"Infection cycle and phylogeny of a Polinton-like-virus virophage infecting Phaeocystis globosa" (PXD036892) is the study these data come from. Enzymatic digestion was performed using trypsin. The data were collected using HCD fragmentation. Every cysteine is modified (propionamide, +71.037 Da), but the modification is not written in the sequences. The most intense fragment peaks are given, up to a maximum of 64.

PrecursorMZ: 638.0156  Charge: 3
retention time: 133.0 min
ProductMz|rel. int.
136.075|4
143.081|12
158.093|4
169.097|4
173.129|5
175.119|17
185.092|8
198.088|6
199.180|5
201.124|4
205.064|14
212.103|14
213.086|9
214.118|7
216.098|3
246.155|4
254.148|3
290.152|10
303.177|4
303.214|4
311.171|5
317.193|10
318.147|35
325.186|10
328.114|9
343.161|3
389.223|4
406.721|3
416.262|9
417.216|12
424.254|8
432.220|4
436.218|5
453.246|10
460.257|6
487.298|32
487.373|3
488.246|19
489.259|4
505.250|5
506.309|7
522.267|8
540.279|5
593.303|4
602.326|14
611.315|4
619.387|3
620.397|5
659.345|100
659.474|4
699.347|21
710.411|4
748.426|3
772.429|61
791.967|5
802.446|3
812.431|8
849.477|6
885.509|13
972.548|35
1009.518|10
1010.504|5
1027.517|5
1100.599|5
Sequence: M[Oxidation]GLVAPNLQSLIGDAVAAR [0.99]
Formula: C82H142N24O26S
Share of listed intensity explained: 80%
Cleavages seen: 16 of 18
From protein: Nucleolar protein 56 (PANT1444_LOCUS14298, A0A7S0EYM4)
Location: 302-320
Observed mass: 1911.025 Da
Interpreted peaks: 143.081 -> internal AA, 158.093 -> y1-NH3, 169.097 -> internal AP, 173.129 -> internal SL-CO, 175.119 -> y1, 198.088 -> internal QS-H2O, 201.124 -> internal SL, 205.064 -> b2, 212.103 -> internal PN, 216.098 -> internal QS, 246.155 -> y2, 254.148 -> b3-CH4SO, 290.152 -> a3, 317.193 -> y3, 318.147 -> b3, 325.186 -> internal PNL, 343.161 -> internal GDAV, 389.223 -> a4, 416.262 -> y4, 417.216 -> b4, 424.254 -> b5-CH4SO, 453.246 -> internal PNLQ, 460.257 -> a5, 487.298 -> y5, 488.246 -> b5, 540.279 -> internal PNLQS, 602.326 -> y6, 659.345 -> y7, 699.347 -> b7, 772.429 -> y8, 812.431 -> b8, 885.509 -> y9, 972.548 -> y10, 1009.518 -> b10-H2O, 1010.504 -> b10-NH3, 1027.517 -> b10, 1100.599 -> y11